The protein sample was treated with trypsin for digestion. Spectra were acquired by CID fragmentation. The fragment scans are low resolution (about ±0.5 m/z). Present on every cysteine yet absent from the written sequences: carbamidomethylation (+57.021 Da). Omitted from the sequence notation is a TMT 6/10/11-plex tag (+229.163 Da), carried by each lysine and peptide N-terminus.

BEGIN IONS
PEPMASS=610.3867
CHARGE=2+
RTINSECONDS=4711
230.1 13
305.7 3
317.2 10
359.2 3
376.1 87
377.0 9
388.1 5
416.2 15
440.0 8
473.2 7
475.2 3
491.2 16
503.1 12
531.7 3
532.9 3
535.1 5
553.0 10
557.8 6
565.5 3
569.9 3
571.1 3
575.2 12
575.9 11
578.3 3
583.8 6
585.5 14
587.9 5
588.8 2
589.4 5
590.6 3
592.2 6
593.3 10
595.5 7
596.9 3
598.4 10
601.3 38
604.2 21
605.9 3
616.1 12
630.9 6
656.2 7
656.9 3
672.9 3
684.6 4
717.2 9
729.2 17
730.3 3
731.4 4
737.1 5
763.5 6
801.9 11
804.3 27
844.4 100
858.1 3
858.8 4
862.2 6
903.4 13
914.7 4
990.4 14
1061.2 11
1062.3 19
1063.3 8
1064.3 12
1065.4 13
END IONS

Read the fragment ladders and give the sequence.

From precursor m/z 610.3867 and charge 2+, the neutral mass comes to 1218.759 Da.

y series from the C-terminal end, starting value H2O + H+ (19.018):
y1 376.1: +357.1 = K(+229.16)
y2 491.2: +115.1 = D
y3 604.2: +113.0 = L/I
y4 717.2: +113.0 = L/I
y5 804.3: +87.1 = S
y6 903.4: +99.1 = V
Mass difference, last y ion to MH+: 316.4 = S with the terminal +229.16

Stepping through the b ions from the N-terminus, beginning from a proton (1.007):
b1 317.2: +316.2 = S with the terminal +229.16
b2 416.2: +99.0 = V
b3 503.1: +86.9 = S
b4 616.1: +113.0 = L/I
b5 729.2: +113.1 = L/I
b6 844.4: +115.2 = D
MH+ minus water minus the last b ion: 357.4 = K(+229.16)

Calculated mass 1218.759 Da; matched peptide SVSLLDK. The steps do not tell L from I, so the letters chosen there are not shown by the ladders.

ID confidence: confident
Peaks accounted for: y1+ 376.1 | y2+ 491.2 | y3+ 604.2 | y4+ 717.2 | y5+ 804.3 | y6+ 903.4 | b1+ 317.2 | b2+ 416.2 | b3+ 503.1 | b4+ 616.1 | b5+ 729.2 | b6+ 844.4 | y2-H2O+ 473.2 | a2+ 388.1 | a3+ 475.2 | prec-H2O++ 601.3 | y1+ isotope 377.0 | b5+ isotope 730.3